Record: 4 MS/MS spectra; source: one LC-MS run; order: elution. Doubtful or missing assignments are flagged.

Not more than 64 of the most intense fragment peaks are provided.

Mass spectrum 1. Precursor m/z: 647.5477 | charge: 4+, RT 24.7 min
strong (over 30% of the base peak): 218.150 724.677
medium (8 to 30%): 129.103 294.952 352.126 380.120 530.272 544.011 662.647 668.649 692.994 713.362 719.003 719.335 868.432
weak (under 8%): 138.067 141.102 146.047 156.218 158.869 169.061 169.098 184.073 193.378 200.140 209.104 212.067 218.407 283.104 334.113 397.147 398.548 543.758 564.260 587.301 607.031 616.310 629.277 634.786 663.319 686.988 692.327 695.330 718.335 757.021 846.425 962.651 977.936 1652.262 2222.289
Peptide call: EGNNPAENGDAKTDQAQKAEGAGDAK as its M+1 isotope
Confidence in the match: very likely, 85%
Taxon: Homo sapiens
Ion assignments: y1-H2O (129.103) | int(PA-CO) (141.102) | b2-H2O (169.061) | int(PA) (169.098) | y2-H2O (200.140) | y2 (218.150) | b3-H2O (283.104) | b4-H2O (397.147) | y16(3+) (530.272) | y12(2+) (587.301) | y7-H2O (629.277) | y20(3+) (668.649) | y21(3+) (692.327) | y14(2+) (695.330) | y8 (718.335) | y8 iso1 (719.335) | y22(3+) (724.677) | y9 (846.425)

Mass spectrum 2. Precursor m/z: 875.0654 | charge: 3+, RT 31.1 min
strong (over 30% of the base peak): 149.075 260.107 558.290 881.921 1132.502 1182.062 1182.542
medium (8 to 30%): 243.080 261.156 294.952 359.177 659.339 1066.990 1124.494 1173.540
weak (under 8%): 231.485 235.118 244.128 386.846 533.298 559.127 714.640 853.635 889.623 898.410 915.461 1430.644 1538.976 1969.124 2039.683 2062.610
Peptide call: MQVDQEEPHVEEQQQQTPAENK as its M+1 isotope
Confidence in the match: very likely, 90%
Taxon: Homo sapiens
Ion assignments: int(PH) (235.118) | b2-NH3 (243.080) | y2-NH3 (244.128) | b2 (260.107) | y2 (261.156) | b3 (359.177) | y5 (558.290) | y6 (659.339) | y15(2+) (881.921) | y8 (915.461) | y19(2+) (1132.502) | y20-NH3(2+) (1173.540)

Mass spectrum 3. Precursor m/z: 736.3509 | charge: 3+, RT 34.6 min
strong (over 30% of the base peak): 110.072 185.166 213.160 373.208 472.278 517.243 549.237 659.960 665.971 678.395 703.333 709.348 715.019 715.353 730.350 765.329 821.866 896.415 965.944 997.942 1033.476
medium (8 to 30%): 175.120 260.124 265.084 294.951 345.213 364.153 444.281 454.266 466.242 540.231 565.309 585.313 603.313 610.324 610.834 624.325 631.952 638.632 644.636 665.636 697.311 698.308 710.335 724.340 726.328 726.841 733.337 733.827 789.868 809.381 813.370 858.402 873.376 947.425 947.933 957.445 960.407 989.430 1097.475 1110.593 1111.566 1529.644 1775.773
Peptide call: VLTNHIHTGHHSSM(+15.99)FWMR
Confidence in the match: toss-up, 60%
Alternatives: VLTNHIHTGHHSSMFWM(+15.99)R - toss-up, 40%
Taxon: Homo sapiens
Ion assignments (top candidate): Imm-H (110.072) | y1 (175.120) | a2 (185.166) | b2 (213.160) | int(LTNH) (466.242) | y8-H2O(2+) (540.231) | y8(2+) (549.237) | b5 (565.309) | b11(2+) (624.325) | y15(3+) (631.952) | y16(3+) (665.636) | b6 (678.395) | y17(3+) (703.333) | prec-CH4SO(3+) (715.019) | prec-CH4SO(3+) iso1 (715.353) | prec-H2O(3+) (730.350) | y12-CH4SO(2+) (733.337) | y12(2+) (765.329) | y13-CH4SO(2+) (789.868) | y6-CH4SO (809.381) | y13-NH3(2+) (813.370) | y13(2+) (821.866) | b15(2+) (858.402) | y6 (873.376) | y7-CH4SO (896.415) | y15(2+) (947.425) | y15(2+) iso1 (947.933) | y7 (960.407) | y16-CH4SO(2+) (965.944) | y16-NH3(2+) (989.430) | y16(2+) (997.942) | y8 (1097.475) | b10 (1110.593) | y12 (1529.644)

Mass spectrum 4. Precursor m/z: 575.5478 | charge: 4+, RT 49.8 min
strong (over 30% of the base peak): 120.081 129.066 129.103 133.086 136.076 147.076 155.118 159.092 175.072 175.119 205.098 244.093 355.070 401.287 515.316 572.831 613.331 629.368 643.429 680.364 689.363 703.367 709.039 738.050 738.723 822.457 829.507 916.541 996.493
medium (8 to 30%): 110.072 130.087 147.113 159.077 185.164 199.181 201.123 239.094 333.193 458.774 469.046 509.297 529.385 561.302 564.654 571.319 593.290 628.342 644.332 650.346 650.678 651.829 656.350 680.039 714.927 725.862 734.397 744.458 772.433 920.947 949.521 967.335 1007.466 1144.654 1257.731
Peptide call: SSSAEGHTDAVLDLSWNKLIR
Confidence in the match: near certain, 99%
Taxon: Homo sapiens
Ion assignments: Imm-H (110.072) | a2 (147.076) | int(SA) (159.077) | Imm-W (159.092) | b2 (175.072) | y1 (175.119) | int(LS) (201.123) | b3-H2O (244.093) | y3 (401.287) | y7(2+) (458.774) | y8(2+) (515.316) | y4 (529.385) | y9(2+) (572.831) | y16(3+) (613.331) | y10(2+) (629.368) | y5 (643.429) | y17(3+) (656.350) | y18(3+) (680.039) | y19(3+) (709.039) | y20(3+) (738.050) | y14(2+) (822.457) | y6 (829.507) | y7 (916.541) | y9 (1144.654) | y10 (1257.731)

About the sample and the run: The biological material was derived from Homo sapiens. The protease used was trypsin. Fragmentation used: HCD.